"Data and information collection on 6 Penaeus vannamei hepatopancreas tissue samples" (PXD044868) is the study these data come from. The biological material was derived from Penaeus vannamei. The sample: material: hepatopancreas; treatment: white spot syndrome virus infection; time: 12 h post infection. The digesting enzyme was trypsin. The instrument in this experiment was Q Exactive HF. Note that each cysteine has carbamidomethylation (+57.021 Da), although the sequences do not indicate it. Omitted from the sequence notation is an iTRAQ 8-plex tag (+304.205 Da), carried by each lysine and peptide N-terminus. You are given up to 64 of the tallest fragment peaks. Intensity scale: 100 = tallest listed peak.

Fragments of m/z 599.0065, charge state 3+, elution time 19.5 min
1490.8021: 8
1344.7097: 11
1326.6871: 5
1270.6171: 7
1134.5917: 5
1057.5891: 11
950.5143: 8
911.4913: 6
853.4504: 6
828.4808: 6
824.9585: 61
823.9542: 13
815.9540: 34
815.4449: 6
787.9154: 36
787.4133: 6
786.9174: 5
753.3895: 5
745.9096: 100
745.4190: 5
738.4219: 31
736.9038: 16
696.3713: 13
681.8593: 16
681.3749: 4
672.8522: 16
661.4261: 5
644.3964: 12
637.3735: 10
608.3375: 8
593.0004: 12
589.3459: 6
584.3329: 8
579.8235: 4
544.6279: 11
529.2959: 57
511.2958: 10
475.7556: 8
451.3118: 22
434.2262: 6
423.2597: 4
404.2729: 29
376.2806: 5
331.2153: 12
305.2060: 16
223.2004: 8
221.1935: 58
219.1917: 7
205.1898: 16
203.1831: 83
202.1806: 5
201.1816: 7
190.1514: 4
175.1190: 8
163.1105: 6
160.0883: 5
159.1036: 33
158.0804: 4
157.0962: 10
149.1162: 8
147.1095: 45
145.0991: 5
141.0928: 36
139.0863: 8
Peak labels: b3 2+ = 331.2153 | a1 = 376.2806 | b1 = 404.2729 | b5 2+ = 423.2597 | y1 = 451.3118 | y6 2+ = 475.7556 | b7 2+ = 529.2959 | b8 2+ = 579.8235 | parent-H2O 3+ = 593.0004 | b9 2+ = 608.3375 | y3 = 637.3735 | b3-NH3 = 644.3964 | b3 = 661.4261 | b10 2+ = 672.8522 | y10 2+ = 696.3713 | y4 = 738.4219 | b5-NH3 = 828.4808 | y5 = 853.4504 | y6 = 950.5143 | b7 = 1057.5891 | y8 = 1134.5917 | b10-H2O = 1326.6871 | b10 = 1344.7097
Matches:
1) VTRPSPDTGEK 99%
Modifications: only the fixed ones
Calculated monoisotopic mass: 1794.0097 Da
Precursor error: -6.7 ppm
Intensity explained: 29%
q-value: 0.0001
Species: Penaeus vannamei
Measured neutral mass: 1793.998 Da
Peptide ends: one end was not made by the enzyme
Order taken from the database: T2-R3, P4-S5